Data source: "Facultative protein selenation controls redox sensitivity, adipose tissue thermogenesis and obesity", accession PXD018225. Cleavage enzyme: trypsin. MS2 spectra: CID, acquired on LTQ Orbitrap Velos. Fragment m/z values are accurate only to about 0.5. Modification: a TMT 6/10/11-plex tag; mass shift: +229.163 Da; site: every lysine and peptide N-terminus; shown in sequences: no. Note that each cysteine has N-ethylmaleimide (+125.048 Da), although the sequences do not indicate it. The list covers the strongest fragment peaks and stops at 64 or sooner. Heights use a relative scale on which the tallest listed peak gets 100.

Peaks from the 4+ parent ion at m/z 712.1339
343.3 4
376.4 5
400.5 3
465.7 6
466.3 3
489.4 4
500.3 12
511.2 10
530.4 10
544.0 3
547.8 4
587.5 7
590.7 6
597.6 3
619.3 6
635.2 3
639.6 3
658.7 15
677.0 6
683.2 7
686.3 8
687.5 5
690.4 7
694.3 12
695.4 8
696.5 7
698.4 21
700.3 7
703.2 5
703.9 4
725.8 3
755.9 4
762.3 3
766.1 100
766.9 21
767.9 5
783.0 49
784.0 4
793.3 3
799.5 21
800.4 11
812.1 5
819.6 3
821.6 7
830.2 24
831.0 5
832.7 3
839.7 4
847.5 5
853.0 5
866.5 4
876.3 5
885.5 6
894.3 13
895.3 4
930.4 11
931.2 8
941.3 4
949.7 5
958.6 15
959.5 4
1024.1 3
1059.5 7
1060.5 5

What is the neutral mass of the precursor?
M = (m/z − 1.00728) × 4 = 2844.506 Da.

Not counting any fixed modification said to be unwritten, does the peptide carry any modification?
Modifications to report: none.

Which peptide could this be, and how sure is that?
{"IPMDIMEQQPFLSDNKPLDR": 0.99}

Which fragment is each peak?
500.3 y4, 766.1 y11²⁺, 511.2 y11³⁺, 830.2 y12²⁺, 894.3 y13²⁺, 958.6 y14²⁺, 1024.1 y15²⁺, 343.3 b1, 686.3 b4, 799.5 b5, 930.4 b6, 1059.5 b7, 530.4 b7²⁺, 800.4 b5 M+1, 931.2 b6 M+1, 1060.5 b7 M+1